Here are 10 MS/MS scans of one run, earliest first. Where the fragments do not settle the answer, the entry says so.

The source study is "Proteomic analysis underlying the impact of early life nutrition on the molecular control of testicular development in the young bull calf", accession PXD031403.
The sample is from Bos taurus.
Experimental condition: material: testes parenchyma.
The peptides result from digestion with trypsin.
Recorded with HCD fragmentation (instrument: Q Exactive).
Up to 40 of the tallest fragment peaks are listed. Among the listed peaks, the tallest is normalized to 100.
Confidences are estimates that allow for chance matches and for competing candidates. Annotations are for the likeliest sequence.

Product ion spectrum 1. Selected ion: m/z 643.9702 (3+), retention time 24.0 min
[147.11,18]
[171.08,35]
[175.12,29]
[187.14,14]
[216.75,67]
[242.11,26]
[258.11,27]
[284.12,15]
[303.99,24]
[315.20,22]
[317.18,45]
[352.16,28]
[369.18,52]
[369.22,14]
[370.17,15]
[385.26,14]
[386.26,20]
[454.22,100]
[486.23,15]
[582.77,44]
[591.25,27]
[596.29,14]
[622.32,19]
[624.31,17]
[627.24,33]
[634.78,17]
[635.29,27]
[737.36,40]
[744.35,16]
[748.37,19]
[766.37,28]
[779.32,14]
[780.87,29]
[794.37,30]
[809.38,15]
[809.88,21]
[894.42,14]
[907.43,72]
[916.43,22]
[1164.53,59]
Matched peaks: 147.11 [y1] | 171.08 [P(+15.99)G internal] | 242.11 [b3] | 258.11 [P(+15.99)GS internal] | 284.12 [GPE internal] | 317.18 [y3] | 352.16 [b5-H2O] | 369.18 [y7++] | 370.17 [b5] | 454.22 [y9++] | 582.77 [y12++] | 591.25 [P(+15.99)GP(+15.99)P(+15.99)GH internal] | 624.31 [y6] | 635.29 [b8-H2O] | 737.36 [y7] | 748.37 [b9-H2O] | 766.37 [b9] | 780.87 [y16++] | 794.37 [y8] | 809.38 [y17++] | 809.88 [y17++ 13C] | 907.43 [y9] | 1164.53 [y12]
Putative peptide: SGPAGPEGLP(+15.99)GSP(+15.99)GP(+15.99)P(+15.99)GHP(+15.99)GK
Confidence: 70%
Other possibilities: something unlisted (30%)
Precursor neutral mass: 1928.889 Da

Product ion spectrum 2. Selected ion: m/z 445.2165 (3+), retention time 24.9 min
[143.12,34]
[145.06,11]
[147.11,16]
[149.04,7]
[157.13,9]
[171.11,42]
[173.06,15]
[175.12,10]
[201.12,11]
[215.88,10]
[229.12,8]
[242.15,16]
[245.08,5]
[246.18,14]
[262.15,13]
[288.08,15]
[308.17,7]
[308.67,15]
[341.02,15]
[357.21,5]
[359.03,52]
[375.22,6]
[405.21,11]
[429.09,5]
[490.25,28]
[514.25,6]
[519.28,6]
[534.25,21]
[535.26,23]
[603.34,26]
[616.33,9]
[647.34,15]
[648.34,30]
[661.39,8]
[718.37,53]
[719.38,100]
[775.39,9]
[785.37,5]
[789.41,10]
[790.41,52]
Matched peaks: 175.12 [y1] | 201.12 [a2] | 229.12 [b2] | 262.15 [y2] | 535.26 [y5] | 648.34 [y6] | 719.38 [y7] | 790.41 [y8]
Putative peptide: LDEANAALDSASR isolated at M+1
Confidence: 75%
Other possibilities: LDEAN(+0.98)AALDSASR (10%)
Deamidation and a 13C precursor both add about 1 Da.
Precursor neutral mass: 1332.628 Da (M+1 peak)

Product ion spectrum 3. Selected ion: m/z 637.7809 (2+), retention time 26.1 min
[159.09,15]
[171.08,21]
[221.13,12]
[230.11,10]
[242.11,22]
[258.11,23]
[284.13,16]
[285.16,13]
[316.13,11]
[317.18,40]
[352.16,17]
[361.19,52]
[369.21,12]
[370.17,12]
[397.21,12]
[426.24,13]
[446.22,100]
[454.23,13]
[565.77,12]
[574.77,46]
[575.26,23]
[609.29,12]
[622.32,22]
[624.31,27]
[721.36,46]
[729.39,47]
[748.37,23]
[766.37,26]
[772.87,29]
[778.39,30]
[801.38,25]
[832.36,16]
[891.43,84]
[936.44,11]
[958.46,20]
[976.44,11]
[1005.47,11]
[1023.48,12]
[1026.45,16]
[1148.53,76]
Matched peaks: 221.13 [a2] | 397.21 [y3] | 609.29 [y5] | 1026.45 [y9]
Putative peptide: FTNSDTPN(+0.98)SYK
Confidence: 40%
Other possibilities: something unlisted (60%)
Precursor neutral mass: 1273.547 Da

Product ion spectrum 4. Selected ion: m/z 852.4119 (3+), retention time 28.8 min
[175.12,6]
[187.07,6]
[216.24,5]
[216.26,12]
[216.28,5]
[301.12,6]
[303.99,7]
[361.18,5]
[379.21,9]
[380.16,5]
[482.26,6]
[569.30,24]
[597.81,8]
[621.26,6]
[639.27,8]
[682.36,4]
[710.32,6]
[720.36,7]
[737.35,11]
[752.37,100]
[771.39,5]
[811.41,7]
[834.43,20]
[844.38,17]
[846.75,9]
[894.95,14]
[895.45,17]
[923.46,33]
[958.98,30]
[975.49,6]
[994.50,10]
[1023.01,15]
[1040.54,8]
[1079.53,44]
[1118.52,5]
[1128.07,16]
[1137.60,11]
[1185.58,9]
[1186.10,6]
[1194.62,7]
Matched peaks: 175.12 [y1] | 187.07 [b2] | 301.12 [b4] | 361.18 [y3] | 380.16 [b5-H2O] | 569.30 [y11++] | 597.81 [y12++] | 621.26 [b8-H2O] | 639.27 [b8] | 771.39 [y27+++] | 894.95 [y20++] | 895.45 [y20++ 13C] | 923.46 [y21++] | 958.98 [y22++] | 994.50 [y23++] | 1023.01 [y24++] | 1040.54 [y10] | 1079.53 [y25++] | 1128.07 [y26++] | 1137.60 [y11] | 1194.62 [y12]
Putative peptide: GEGGPP(+15.99)GAAGPAGGSGPAGPP(+15.99)GPQGVKGER
Confidence: 35%
Other possibilities: something unlisted (65%)
Precursor neutral mass: 2554.214 Da

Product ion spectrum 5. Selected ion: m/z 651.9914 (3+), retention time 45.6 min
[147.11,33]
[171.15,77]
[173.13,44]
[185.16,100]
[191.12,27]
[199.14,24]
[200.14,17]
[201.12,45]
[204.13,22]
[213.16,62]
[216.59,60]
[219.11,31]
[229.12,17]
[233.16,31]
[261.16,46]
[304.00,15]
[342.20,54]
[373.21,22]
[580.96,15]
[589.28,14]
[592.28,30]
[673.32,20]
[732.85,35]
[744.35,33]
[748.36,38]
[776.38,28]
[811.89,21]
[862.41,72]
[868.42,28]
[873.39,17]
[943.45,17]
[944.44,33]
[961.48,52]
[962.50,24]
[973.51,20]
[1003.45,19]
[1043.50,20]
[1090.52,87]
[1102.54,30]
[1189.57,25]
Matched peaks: 147.11 [y1] | 191.12 [a2] | 204.13 [y2] | 219.11 [b2] | 732.85 [y13++] | 776.38 [y14++] | 811.89 [y15++] | 868.42 [y16++]
Putative peptide: AFLASPEHMNRPINGN(+0.98)GK
Confidence: 40%
Other possibilities: AFLASPEHMNRPIN(+0.98)GNGK (35%); AFLASPEHMN(+0.98)RPINGNGK (10%); something unlisted (15%)
Too few site-determining ions to place the modification firmly.
Precursor neutral mass: 1952.952 Da

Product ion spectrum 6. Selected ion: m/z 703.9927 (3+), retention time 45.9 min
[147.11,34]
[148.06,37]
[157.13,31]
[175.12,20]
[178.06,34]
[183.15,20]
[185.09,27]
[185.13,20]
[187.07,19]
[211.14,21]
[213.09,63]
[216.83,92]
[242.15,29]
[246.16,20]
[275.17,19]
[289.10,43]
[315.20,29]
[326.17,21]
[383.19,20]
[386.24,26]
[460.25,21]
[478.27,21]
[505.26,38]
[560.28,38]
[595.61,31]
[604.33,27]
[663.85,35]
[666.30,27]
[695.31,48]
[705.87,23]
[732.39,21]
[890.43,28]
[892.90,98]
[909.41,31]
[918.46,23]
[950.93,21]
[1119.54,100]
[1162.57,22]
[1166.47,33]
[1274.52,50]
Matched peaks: 147.11 [y1] | 183.15 [a2] | 211.14 [b2] | 315.20 [y3] | 326.17 [b3] | 383.19 [PDAV internal] | 386.24 [y4] | 595.61 [y16+++] | 892.90 [y16++] | 1274.52 [y11]
Putative peptide: IPDPDAVKP(+15.99)DDWDEDAPAK
Confidence: 25%
Other possibilities: IPDPDAVKPDDW(+15.99)DEDAPAK (10%); something unlisted (65%)
Too few site-determining ions to place the modification firmly.
Precursor neutral mass: 2108.956 Da

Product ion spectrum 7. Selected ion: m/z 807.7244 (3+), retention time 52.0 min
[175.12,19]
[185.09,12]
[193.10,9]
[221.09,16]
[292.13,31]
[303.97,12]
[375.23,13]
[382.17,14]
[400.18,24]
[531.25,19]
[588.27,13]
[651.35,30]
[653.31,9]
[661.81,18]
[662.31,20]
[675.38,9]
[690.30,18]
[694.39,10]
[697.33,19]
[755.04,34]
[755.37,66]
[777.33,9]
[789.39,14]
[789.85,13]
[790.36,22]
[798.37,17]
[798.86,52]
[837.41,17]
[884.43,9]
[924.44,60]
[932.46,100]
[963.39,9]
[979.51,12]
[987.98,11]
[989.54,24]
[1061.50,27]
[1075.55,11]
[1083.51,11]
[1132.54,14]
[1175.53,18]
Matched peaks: 694.39 [y5] | 755.04 [y21+++] | 755.37 [y21+++ 13C] | 932.46 [y17++] | 979.51 [y8] | 987.98 [y18-NH3++] | 1083.51 [y20++]
Putative peptide: SAPSSQPSAN(+0.98)GVQTEGLDYDRLK
Confidence: 50%
Other possibilities: something unlisted (50%)
Precursor neutral mass: 2420.151 Da

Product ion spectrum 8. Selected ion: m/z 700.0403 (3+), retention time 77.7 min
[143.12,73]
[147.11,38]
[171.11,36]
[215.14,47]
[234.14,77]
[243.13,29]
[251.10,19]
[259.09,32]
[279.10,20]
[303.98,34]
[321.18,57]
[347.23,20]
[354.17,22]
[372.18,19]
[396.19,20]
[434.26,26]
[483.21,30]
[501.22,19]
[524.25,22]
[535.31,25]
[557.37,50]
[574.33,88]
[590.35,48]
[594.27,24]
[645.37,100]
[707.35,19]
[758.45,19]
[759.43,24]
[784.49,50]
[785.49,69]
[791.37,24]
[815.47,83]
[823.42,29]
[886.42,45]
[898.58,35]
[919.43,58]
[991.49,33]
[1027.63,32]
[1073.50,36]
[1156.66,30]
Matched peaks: 396.19 [b5] | 524.25 [b6] | 574.33 [y6] | 590.35 [y13++] | 645.37 [y7] | 758.45 [y8] | 759.43 [y17++] | 791.37 [b9] | 815.47 [y9] | 919.43 [b11] | 1073.50 [b13]
Putative peptide: GAP(+15.99)GPQGPP(+15.99)GAPGPLGIAGLTGAR
Confidence: 35%
Other possibilities: something unlisted (65%)
Precursor neutral mass: 2097.099 Da

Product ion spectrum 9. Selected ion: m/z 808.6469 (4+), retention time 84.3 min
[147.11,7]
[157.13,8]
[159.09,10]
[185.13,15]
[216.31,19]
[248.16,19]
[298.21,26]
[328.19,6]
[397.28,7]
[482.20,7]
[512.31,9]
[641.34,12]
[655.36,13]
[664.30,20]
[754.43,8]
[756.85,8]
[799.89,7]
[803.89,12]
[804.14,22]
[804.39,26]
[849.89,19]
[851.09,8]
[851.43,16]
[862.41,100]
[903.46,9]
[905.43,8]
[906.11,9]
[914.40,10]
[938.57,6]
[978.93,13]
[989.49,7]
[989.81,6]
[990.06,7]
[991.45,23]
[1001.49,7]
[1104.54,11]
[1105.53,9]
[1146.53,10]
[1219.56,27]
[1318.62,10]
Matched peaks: 147.11 [y1] | 159.09 [imm. W] | 248.16 [y2] | 397.28 [LLGL internal] | 803.89 [precursor-H2O++++] | 804.14 [precursor-NH3++++] | 804.39 [precursor-NH3++++ 13C] | 851.09 [y23+++] | 851.43 [y23+++ 13C] | 862.41 [b22+++]
Putative peptide: QTWTYSQEEDPVREQSGLEAHLLGLDTK isolated at M+1
Confidence: 60%
Other possibilities: something unlisted (40%)
Precursor neutral mass: 3230.558 Da (M+1 peak)

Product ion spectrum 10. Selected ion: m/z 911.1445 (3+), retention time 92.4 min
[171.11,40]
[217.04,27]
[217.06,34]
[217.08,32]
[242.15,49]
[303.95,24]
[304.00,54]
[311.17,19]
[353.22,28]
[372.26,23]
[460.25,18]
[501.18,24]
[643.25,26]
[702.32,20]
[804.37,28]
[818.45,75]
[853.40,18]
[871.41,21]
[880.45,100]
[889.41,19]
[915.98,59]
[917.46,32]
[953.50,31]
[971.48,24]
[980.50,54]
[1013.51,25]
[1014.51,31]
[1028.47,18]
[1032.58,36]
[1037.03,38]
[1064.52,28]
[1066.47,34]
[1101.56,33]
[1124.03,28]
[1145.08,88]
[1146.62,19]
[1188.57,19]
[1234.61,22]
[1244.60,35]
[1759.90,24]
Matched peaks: 171.11 [b2] | 217.08 [SE internal] | 242.15 [b3] | 311.17 [b4-H2O] | 880.45 [y16++] | 915.98 [y17++] | 953.50 [b10-H2O] | 971.48 [y18-H2O++] | 980.50 [y18++] | 1037.03 [y19++] | 1101.56 [y20++] | 1145.08 [y21++] | 1759.90 [y16]
Putative peptide: VAASLSEIEAPLDEDIVSSTEIRSAK isolated at M+1
Confidence: 90%
Other possibilities: none in contention
Mods: none
Precursor neutral mass: 2730.412 Da (M+1 peak)
Residues whose order the peaks leave open: V1-A2, S4-L5, P11-K26